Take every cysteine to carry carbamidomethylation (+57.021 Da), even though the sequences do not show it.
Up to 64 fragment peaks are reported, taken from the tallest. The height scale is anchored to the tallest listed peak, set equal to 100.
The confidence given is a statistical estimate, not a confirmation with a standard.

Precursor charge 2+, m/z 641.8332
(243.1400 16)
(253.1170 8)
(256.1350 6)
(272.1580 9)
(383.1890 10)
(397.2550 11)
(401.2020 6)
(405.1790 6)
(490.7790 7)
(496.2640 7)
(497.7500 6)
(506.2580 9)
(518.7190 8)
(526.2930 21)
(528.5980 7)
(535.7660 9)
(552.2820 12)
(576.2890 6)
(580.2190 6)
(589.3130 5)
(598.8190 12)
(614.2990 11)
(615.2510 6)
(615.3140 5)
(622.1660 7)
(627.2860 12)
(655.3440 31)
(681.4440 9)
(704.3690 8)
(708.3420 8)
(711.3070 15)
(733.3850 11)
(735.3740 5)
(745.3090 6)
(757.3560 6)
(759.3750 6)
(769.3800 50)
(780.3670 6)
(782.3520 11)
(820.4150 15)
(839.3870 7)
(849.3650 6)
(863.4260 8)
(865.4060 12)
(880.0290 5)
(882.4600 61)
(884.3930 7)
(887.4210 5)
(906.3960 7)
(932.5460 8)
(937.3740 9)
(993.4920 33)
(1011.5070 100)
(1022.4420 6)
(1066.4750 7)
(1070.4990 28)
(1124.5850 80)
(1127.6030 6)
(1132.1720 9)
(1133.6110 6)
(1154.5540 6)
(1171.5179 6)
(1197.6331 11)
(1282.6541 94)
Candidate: SAIELNEELHK
Confidence in the match: secure, 99%
Competing matches: none
PTMs: none
Elemental formula: C55H91N15O20
Calculated monoisotopic mass: 1281.6565 Da
Mass error: -3.6 ppm
Intensity explained: 56%
Bonds covered: 7 of 10
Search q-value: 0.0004
Residues the ladder does not order: S1-A2, L9-K11
Assigned peaks: 272.1580 b3, 383.1890 b4-H2O, 397.2550 y3, 401.2020 b4, 497.7500 y8-NH3^2, 506.2580 y8^2, 526.2930 y4, 589.3130 y10-H2O^2, 655.3440 y5, 769.3800 y6, 882.4600 y7, 993.4920 y8-H2O, 1011.5070 y8, 1124.5850 y9, 1282.6541 precursor

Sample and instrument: Enzyme: trypsin. MS used: timsTOF Pro.